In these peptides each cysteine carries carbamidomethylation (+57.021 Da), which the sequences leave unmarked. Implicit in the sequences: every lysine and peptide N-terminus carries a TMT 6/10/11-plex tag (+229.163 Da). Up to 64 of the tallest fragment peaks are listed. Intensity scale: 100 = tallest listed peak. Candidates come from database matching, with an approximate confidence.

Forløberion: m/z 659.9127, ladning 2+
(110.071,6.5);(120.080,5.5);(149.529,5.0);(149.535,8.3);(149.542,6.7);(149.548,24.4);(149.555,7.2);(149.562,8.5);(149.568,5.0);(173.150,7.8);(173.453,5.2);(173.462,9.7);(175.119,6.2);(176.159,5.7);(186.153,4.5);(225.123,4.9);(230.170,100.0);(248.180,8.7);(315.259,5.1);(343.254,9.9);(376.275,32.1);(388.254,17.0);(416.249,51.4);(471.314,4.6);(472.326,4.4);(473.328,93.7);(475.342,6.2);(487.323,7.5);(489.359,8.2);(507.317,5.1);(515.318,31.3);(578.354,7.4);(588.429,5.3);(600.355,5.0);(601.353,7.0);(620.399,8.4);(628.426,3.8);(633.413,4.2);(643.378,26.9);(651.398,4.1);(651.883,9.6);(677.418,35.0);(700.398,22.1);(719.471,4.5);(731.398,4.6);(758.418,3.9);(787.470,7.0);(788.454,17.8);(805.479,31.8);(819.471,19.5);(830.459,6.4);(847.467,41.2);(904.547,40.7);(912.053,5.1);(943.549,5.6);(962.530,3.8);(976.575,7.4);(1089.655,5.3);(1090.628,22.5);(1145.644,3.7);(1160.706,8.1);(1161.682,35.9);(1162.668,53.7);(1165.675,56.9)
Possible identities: {"LQEMVLK": "very high"}
Mods: only the fixed ones; Monoisotopic mass: 1317.8096 Da; Precursor mass error: +1.0 ppm; Share of listed intensity explained: 25%; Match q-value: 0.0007; From protein: Vacuolar protein sorting-associated protein 37B (VPS37B, Q9H9H4); Protein positions: 159-165; Measured neutral mass: 1317.811 Da; Residues whose order the peaks leave open: none
Ion assignments: whole tag 230.170, y5-NH3++ 416.249, y1 376.275, b1 343.254, y2 489.359, y6 976.575, b5 830.459, b6 943.549, y3 588.429, a1 315.259, b3 600.355, b4 731.398, b2 471.314, y4 719.471, parent-NH3++ 651.398

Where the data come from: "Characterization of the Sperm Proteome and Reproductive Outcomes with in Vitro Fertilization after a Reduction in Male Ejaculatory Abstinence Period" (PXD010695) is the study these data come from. Organism(s): Homo sapiens. Recorded for this sample: material: sperm from semen; clinical group: normal. Digested with trypsin. Setup: Orbitrap Fusion, HCD.